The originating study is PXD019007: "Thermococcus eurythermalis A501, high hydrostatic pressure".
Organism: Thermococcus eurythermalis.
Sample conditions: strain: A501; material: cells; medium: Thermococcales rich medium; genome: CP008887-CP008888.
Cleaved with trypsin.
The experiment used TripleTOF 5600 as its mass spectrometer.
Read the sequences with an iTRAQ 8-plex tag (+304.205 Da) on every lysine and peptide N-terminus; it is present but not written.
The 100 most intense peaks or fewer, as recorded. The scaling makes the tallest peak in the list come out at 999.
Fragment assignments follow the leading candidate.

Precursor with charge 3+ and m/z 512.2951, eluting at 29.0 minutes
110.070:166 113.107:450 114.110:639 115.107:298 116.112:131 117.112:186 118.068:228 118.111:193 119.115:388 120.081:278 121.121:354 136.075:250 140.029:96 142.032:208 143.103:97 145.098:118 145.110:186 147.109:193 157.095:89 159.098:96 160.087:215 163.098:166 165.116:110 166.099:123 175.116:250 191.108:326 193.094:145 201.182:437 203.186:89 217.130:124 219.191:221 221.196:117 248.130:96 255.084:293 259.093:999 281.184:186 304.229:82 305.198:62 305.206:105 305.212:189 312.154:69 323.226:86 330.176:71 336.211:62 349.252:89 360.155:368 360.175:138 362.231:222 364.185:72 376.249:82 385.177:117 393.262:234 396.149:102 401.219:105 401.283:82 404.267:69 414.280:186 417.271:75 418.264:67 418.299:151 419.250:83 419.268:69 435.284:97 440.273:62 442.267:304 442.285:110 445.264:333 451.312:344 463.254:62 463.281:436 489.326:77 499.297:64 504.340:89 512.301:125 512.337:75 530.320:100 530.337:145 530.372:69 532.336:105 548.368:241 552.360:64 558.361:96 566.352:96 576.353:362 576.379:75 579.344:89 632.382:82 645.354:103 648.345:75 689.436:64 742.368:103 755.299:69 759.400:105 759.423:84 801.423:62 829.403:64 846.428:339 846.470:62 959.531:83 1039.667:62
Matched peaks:
175.116: y1
401.283: y3
530.337: y4
645.354: y5
759.400: y6
846.428: y7
959.531: y8
362.231: b1
463.281: b2
576.353: b3
689.436: b4
742.368: y6-NH3
829.403: y7-NH3
445.264: b2-H2O
558.361: b3-H2O
435.284: a2
548.368: a3
305.212: cleaved tag
113.107: reporter
114.110: reporter
115.107: reporter
116.112: reporter
117.112: reporter
118.111: reporter
119.115: reporter
121.121: reporter
Match: GTLLSNDELLR, 99%
Modifications: only the fixed ones
Elemental formula: C59[13C]7H115N18[15N]O22
Explained intensity: 36%
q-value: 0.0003
Protein: Multidrug RND transporter (TEU_02095, A0A097QRX3)
Organism: Thermococcus eurythermalis